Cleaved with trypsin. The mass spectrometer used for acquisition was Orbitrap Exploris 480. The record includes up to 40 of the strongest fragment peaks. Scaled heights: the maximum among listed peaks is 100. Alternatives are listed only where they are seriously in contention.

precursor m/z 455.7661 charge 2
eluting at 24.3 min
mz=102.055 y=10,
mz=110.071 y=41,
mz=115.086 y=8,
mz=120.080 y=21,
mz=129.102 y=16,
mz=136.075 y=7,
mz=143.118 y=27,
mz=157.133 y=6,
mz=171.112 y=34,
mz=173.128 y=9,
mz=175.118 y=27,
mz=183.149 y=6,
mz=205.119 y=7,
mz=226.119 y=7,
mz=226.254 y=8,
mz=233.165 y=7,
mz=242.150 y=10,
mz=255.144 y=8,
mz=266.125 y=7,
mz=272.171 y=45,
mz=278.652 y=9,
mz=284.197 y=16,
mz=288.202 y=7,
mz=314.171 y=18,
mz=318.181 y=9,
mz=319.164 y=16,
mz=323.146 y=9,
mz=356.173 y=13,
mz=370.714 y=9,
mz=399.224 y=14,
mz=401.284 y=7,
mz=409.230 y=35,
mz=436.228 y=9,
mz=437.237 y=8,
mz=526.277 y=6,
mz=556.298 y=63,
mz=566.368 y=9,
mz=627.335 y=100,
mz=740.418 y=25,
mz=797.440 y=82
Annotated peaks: 175.118 y1 +R; 272.171 y2 +P; 409.230 y3 +H; 556.298 y4 +F; 278.652 y4++; 627.335 y5 +A; 314.171 y5++; 740.418 y6 +L; 370.714 y6++; 797.440 y7 +G; 399.224 y7++; 171.112 b2 +LG; 284.197 b3 +L; 255.144 y2-NH3; 143.118 a2; 242.150 internal-GLA; 356.173 internal-AFH; 110.071 imm H; 120.080 imm F
Potential peptides: {"LGLAFHPR": 0.99}
PTMs: none; Calculated monoisotopic mass: 909.5185 Da; Mass error: -0.9 ppm; Matched intensity: 77%; Backbone bonds with an ion: 7 of 7; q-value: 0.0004; Termini: one end was not made by the enzyme; Stretches of unproven order: none